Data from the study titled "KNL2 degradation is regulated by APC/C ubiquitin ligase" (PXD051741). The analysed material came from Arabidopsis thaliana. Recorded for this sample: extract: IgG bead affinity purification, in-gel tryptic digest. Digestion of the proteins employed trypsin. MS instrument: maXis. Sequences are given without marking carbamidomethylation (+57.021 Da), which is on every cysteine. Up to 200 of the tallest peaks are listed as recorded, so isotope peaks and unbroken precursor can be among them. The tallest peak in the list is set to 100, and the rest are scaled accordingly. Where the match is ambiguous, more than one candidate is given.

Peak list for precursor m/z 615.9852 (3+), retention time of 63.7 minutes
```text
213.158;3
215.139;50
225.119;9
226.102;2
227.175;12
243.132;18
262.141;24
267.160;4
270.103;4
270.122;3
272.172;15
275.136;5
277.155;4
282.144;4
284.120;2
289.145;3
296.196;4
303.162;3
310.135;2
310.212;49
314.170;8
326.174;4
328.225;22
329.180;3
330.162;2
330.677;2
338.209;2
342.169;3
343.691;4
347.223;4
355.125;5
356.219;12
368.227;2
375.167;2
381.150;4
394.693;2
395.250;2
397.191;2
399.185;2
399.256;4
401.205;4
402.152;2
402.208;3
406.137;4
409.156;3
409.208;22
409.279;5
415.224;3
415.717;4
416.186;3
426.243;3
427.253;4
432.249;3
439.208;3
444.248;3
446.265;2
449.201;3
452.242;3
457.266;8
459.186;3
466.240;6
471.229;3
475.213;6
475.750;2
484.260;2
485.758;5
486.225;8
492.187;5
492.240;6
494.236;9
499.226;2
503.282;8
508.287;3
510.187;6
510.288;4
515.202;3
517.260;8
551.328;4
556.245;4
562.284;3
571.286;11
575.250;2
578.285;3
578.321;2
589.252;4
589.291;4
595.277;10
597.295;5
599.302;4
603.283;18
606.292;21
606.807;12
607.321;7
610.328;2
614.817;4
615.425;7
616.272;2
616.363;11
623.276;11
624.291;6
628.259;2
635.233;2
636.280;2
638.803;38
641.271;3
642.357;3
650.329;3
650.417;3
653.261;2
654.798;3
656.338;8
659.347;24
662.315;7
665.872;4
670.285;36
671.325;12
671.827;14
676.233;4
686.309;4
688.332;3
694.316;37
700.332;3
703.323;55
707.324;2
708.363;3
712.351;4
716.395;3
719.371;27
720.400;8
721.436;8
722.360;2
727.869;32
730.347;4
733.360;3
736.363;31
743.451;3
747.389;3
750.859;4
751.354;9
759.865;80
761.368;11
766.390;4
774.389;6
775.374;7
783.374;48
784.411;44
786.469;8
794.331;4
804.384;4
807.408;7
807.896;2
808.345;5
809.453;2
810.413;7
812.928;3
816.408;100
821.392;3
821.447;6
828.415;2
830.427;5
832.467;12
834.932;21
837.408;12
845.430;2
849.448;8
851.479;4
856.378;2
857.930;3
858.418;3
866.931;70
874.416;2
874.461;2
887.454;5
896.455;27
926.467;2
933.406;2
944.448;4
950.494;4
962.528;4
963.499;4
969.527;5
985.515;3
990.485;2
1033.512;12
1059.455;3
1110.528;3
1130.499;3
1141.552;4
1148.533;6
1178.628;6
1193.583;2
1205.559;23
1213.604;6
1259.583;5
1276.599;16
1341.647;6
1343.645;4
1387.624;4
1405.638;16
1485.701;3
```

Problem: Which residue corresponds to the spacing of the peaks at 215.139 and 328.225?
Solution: Spacing 113.086 -> leucine or isoleucine (L/I), residue mass 113.084.

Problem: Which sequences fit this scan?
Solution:
1. ITLLEAGDHILNM(ox)FDK (99%)

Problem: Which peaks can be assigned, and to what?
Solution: 262.141 is y2; 409.208 is y3; 556.245 is y4; 670.285 is y5; 783.374 is y6; 896.455 is y7; 1033.512 is y8; 517.260 is y8++; 1148.533 is y9; 1205.559 is y10; 603.283 is y10++; 1276.599 is y11; 638.803 is y11++; 1405.638 is y12; 703.323 is y12++; 759.865 is y13++; 816.408 is y14++; 866.931 is y15++; 215.139 is b2; 328.225 is b3; 950.494 is b9; 475.750 is b9++; 719.371 is b13++; 653.261 is y5-NH3; 571.286 is y10-CH4SO++; 1259.583 is y11-NH3; 606.807 is y11-CH4SO++; 1341.647 is y12-CH4SO; 1387.624 is y12-H2O; 671.325 is y12-CH4SO++; 694.316 is y12-H2O++; 727.869 is y13-CH4SO++; 750.859 is y13-H2O++; 751.354 is y13-NH3++; 784.411 is y14-CH4SO++; 807.408 is y14-H2O++; 807.896 is y14-NH3++; 834.932 is y15-CH4SO++; 857.930 is y15-H2O++; 858.418 is y15-NH3++; 310.212 is b3-H2O; 227.175 is internal-LL; 243.132 is internal-LE; 314.170 is internal-LEA; 338.209 is internal-LLE-H2O; 356.219 is internal-LLE; 375.167 is internal-LNM(ox); 381.150 is internal-AGDH; 409.156 is internal-NM(ox)F; 427.253 is internal-LLEA; 457.266 is internal-TLLE; 671.827 is y12-CH4SO++ iso1

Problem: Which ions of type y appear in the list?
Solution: y2, y3, y4, y5, y6, y7, y8, y9, y10, y11, y12, y13, y14 and y15.

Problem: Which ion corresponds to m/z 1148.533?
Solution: The peak at m/z 1148.533 comes from y9, that is, the last 9 residues (DHILNMFDK), charge 1+.